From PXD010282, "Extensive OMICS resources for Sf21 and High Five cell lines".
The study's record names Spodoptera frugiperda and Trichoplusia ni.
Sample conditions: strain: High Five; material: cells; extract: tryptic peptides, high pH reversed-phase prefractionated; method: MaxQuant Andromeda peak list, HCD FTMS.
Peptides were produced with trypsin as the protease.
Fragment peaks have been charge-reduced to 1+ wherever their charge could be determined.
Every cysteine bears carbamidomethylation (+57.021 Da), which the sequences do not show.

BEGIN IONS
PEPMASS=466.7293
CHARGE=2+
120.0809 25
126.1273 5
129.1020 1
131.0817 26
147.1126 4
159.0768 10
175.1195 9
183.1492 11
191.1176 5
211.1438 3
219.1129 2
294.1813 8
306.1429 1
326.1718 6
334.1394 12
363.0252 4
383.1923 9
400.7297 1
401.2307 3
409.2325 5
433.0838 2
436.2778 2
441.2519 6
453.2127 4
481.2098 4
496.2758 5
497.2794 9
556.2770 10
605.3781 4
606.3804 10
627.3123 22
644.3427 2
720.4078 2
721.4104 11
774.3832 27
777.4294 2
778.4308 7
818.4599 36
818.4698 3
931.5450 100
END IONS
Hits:
  SAFADFFK, 0.99
PTMs: none
Formula: C46H61N9O12
Precursor error: +0.1 ppm
Explained intensity: 38%
Backbone bonds with an ion: 6 of 7
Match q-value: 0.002
Protein match: Rho guanine nucleotide exchange factor 10 (LOC113498649, A0A7E5W1P5)
Location: 241-248
Measured neutral mass: 931.444 Da
Peak annotations: 147.1126 y1, 294.1813 y2, 441.2519 y3, 556.2770 y4, 627.3123 y5, 774.3832 y6, 159.0768 b2, 306.1429 b3, 129.1020 y1-H2O, 131.0817 a2, 334.1394 int. FAD, 481.2098 int. FADF, 120.0809 immonium F